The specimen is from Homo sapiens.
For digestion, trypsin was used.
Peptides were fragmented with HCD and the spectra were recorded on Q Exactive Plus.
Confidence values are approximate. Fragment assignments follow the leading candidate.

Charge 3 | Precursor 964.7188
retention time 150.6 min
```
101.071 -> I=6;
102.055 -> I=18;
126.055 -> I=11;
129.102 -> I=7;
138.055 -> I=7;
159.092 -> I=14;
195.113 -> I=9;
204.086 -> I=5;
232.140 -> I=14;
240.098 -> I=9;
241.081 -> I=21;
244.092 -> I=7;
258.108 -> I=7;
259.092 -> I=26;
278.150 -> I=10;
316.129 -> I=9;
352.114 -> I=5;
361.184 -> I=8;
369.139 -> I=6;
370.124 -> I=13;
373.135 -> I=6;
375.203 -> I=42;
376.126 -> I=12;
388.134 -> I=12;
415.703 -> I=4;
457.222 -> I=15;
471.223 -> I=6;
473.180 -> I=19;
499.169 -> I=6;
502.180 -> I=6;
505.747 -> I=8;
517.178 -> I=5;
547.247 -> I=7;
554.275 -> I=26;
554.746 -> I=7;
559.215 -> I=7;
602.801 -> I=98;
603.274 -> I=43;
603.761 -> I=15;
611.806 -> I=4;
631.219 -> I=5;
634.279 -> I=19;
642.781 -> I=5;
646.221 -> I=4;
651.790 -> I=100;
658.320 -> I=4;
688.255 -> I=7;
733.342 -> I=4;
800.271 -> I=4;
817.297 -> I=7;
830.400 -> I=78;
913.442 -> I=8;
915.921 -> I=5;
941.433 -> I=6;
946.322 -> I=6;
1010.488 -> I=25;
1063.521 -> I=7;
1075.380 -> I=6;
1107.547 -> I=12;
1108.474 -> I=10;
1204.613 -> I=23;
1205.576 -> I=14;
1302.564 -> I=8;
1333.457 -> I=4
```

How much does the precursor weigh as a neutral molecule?
(m/z − 1.00728) × 3 = 2891.135 Da.

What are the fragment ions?
232.140 -> y2, 361.184 -> y3, 547.247 -> y5, 634.279 -> y6, 733.342 -> y7, 830.400 -> y8, 415.703 -> y8++, 1108.474 -> y10, 554.746 -> y10++, 1302.564 -> y12, 651.790 -> y12++, 316.129 -> b2, 559.215 -> b4, 688.255 -> b5, 817.297 -> b6, 1075.380 -> b8, 1333.457 -> b10, 913.442 -> y9-H3PO4, 457.222 -> y9-H3PO4++, 1010.488 -> y10-H3PO4, 505.747 -> y10-H3PO4++, 1107.547 -> y11-H3PO4, 554.275 -> y11-H3PO4++, 1204.613 -> y12-H3PO4, 602.801 -> y12-H3PO4++, 642.781 -> y12-H2O++, 800.271 -> b6-NH3, 195.113 -> int(PP), 240.098 -> int(EQ-H2O), 241.081 -> int(EE-H2O), 244.092 -> int(EN), 258.108 -> int(EQ), 259.092 -> int(EE), 370.124 -> int(EEE-H2O), 373.135 -> int(ENE), 376.126 -> int(PPT[Phospho]), 388.134 -> int(EEE), 473.180 -> int(PPPT[Phospho]), 502.180 -> int(ENEE), 517.178 -> int(EEEE), 101.071 -> imm. Q, 102.055 -> imm. E, 159.092 -> imm. W

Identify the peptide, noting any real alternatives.
WENEEEEEEEEQPPPT[Phospho]PVSGEEGR
Confidence: confident, 99%

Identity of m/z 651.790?
That peak, m/z 651.790, is y12++: the last 12 residues (PPPTPVSGEEGR), charge 2+.